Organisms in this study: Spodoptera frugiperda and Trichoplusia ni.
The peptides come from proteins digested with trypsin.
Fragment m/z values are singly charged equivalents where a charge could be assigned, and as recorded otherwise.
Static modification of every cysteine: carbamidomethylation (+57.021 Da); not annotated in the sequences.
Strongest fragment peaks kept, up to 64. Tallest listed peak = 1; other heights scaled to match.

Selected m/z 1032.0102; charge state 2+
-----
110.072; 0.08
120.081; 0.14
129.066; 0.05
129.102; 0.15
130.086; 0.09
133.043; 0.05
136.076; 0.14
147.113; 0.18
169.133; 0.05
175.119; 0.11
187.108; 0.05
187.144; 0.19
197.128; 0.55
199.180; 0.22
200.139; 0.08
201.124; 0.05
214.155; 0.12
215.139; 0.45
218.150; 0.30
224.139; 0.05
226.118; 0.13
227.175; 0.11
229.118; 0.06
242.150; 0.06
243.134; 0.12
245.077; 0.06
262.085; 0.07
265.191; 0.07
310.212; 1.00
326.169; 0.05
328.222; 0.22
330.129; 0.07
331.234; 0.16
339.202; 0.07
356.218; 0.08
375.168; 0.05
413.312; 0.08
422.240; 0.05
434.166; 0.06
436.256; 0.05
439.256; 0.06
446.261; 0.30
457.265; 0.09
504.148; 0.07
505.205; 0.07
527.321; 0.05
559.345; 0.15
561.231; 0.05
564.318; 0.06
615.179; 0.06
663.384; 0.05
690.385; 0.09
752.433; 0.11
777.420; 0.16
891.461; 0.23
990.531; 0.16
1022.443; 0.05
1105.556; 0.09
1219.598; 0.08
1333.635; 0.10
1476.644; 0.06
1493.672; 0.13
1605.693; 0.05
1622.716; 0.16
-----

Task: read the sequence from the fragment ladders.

The precursor m/z of 1032.0102 at charge 2+ translates to a neutral mass of 2062.006 Da.

From a start of water plus a proton (19.018), the y ions read from the C-terminal end:
y1 147.113: +128.095 = K
y2 218.150: +71.037 = A
y3 331.234: +113.084 = L/I
y4 446.261: +115.027 = D
y5 559.345: +113.084 = L/I
y6 690.385: +131.040 = M
y7 777.420: +87.035 = S
y8 891.461: +114.041 = N
y9 990.531: +99.070 = V
y10 1105.556: +115.025 = D
y11 1219.598: +114.042 = N
y12 1333.635: +114.037 = N
y13 1493.672: +160.037 = C(+57.02)
y14 1622.716: +129.044 = E
Whole peptide (MH+) minus the last y ion: 440.30 = a gap that this step does not resolve

Beginning at a proton (1.007), read the b ions from the N-terminus:
b2 215.139: +214.132 = possibly L/I + T
b3 328.222: +113.083 = L/I

The complement of y 1622.716 lies 113.08 from b 328.222: L/I

Result: <gap 214.132>LLECNNDVNSMLDLAK, incomplete where a mass is shown. I and L are not distinguished.

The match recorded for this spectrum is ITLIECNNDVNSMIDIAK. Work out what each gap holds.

IT weighs 214.132, for the gap of 214.132.
Whole peptide: calculated 2062.007 Da, measured 2062.006.

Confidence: near certain, 99%
Peak annotations:
129.10 y1-18
130.09 y1-17
133.04 immonium C(cam)
147.11 y1
187.14 a2
197.13 b2-18
199.18 int. LI-28
200.14 y2-18
201.12 y2-17
215.14 b2
218.15 y2
227.18 int. LI
229.12 int. ID
243.13 int. IE
310.21 b3-18
328.22 b3
331.23 y3
356.22 int. LIE
446.26 y4
457.27 int. TLIE
504.15 int. CNND
559.35 y5
690.39 y6
777.42 y7
891.46 y8
990.53 y9
1105.56 y10
1219.60 y11
1333.64 y12
1476.64 y13-17
1493.67 y13
1605.69 y14-17
1622.72 y14